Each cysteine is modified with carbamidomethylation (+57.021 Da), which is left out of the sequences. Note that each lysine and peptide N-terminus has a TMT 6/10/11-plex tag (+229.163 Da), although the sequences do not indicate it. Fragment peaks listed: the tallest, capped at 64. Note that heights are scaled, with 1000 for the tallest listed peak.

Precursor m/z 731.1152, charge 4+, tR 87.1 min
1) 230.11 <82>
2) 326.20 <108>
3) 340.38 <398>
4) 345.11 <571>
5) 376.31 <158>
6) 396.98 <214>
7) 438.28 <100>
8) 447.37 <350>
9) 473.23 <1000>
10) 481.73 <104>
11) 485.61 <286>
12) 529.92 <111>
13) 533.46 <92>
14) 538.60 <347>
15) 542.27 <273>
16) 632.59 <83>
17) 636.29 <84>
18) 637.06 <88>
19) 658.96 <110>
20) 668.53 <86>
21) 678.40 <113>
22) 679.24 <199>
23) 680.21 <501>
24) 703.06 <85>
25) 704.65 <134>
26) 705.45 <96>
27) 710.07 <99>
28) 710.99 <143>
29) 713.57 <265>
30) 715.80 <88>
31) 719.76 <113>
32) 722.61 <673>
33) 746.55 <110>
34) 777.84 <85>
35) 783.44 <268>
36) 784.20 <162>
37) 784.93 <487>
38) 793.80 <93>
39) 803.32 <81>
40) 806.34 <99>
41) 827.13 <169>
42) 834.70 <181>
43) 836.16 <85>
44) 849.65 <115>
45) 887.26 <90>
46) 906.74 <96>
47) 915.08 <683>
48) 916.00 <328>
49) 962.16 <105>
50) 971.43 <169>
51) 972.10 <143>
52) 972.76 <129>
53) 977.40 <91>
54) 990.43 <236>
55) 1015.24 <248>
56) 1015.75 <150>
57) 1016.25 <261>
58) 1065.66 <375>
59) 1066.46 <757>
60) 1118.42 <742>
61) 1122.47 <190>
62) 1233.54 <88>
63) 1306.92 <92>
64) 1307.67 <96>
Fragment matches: 915.08 is y14 2+; 340.38 is b5 2+; 1065.66 is y17 2+; 447.37 is b7 2+; 542.27 is b4; 1015.24 is y16 2+; 396.98 is b6 2+; 679.24 is b5; 1122.47 is y18 2+; 971.43 is y15 2+; 710.99 is y17 3+; 977.40 is b16 2+
Potential peptides:
  ALGAHLTSICTPEEQDFVNDRYR (prob. 90%)
PTMs: only the fixed ones
Chemical formula: C123[13C]4H198N35[15N]O41S
Precursor mass error: -0.8 ppm
Matched intensity: 24%
Bond coverage: 7 of 22
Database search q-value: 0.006
Protein match: Brevican core protein (Bcan, Q61361)
Protein positions: 694-716
Protein's organism: Mus musculus
Residues whose order the peaks leave open: A1-A4, C10-D16, F17-R23

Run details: Taxon: Mus musculus. Hippocampus lysis, trypsin digestion, TMT 10-plex labelling, pooling, C18 cleanup, sequential TiO2/Fe-NTA phosphoenrichment (flow-through for total proteome), high-pH reversed-phase fractionation; DDA on Orbitrap Eclipse with HCD MS2 or SPS MS3. Recorded for this sample: strain: C57BL/6J background; material: hippocampus; time: postnatal day 20; extract: total proteome (phospho-enrichment flow-through), high-pH reversed-phase fraction; tmt mix: 5 control and 5 Ndr1/2 double knockout hippocampi; fraction: high-pH fraction 4. Peptides were generated by digestion with trypsin. Instrument used: Orbitrap Eclipse. Fragmentation used: CID. Low-resolution MS/MS; allow 0.5 m/z on fragment masses.